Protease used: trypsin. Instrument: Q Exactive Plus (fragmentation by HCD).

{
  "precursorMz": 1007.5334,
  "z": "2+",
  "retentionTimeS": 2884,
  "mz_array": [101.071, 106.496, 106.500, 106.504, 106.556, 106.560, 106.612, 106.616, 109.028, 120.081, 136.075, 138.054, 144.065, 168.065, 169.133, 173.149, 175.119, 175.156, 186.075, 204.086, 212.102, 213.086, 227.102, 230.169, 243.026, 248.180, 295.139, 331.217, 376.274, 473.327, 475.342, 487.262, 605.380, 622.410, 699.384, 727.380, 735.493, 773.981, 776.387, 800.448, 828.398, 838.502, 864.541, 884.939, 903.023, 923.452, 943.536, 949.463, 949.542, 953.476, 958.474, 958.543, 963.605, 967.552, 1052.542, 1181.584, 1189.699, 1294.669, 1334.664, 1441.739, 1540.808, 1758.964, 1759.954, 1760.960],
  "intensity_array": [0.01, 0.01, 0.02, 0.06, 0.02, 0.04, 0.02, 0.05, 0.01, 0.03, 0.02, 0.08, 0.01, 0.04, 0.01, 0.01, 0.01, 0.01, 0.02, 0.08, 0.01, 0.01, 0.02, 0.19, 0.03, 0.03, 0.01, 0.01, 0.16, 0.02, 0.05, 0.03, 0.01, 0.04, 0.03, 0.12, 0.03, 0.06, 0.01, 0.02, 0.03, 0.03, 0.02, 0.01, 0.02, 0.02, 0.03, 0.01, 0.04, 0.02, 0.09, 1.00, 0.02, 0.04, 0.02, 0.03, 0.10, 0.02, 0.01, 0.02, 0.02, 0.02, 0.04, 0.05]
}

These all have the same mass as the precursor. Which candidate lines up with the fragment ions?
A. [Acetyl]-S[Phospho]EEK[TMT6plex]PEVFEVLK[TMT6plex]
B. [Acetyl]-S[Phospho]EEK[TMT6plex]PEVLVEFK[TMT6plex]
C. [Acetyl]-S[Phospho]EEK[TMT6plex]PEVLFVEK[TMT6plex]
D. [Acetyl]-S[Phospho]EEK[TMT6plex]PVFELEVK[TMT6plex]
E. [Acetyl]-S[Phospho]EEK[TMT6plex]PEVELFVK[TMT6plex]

Option: E; peptide: [Acetyl]-S[Phospho]EEK[TMT6plex]PEVELFVK[TMT6plex]. Matched b and y ions by option: 7 for A, 7 for B, 7 for C, 6 for D and 10 for E.

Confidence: near certain
Annotation:
- Imm-F, 120.081
- internal-PE, 227.102
- intact tag, 230.169
- y1, 376.274
- y2, 475.342
- y3-NH3, 605.380
- y3, 622.410
- b4-H3PO4, 727.380
- y4, 735.493
- y9^2, 773.981
- y10^2, 838.502
- y5, 864.541
- y11^2, 903.023
- b6-H3PO4, 953.476
- precursor-H3PO4^2, 958.543
- y6, 963.605
- b7-H3PO4, 1052.542
- b8-H3PO4, 1181.584
- y8, 1189.699
- b9-H3PO4, 1294.669
- b10-H3PO4, 1441.739
- b11-H3PO4, 1540.808